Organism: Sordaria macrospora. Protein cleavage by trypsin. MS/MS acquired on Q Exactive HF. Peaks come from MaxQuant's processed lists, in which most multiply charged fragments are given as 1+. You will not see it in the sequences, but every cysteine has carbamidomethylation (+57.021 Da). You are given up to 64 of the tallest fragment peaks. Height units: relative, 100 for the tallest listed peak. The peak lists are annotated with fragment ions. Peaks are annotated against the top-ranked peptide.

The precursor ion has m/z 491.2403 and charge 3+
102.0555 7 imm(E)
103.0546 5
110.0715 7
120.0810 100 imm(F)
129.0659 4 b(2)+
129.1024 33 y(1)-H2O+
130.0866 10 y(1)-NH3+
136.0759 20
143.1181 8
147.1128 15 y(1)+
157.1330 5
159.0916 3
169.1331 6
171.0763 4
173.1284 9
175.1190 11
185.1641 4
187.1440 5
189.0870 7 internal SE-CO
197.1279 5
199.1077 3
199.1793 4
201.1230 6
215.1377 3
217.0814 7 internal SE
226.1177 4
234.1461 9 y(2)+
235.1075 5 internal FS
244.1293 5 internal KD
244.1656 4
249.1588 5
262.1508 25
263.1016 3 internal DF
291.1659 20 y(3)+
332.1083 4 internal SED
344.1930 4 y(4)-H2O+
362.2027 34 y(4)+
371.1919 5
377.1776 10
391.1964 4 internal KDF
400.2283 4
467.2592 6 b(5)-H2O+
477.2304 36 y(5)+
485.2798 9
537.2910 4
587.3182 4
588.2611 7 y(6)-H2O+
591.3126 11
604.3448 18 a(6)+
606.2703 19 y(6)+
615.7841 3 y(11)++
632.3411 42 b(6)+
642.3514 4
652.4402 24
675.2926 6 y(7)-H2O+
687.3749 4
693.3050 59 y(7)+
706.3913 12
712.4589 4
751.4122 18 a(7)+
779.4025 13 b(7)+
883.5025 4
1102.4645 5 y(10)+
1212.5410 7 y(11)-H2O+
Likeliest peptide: AGIKDFFSEDAGSK (confident, 99%)
Modifications: none; Calculated mass: 1470.6991 Da; Matched intensity: 68%; Backbone bonds with an ion: 11 of 13; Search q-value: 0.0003; Organism: Sordaria macrospora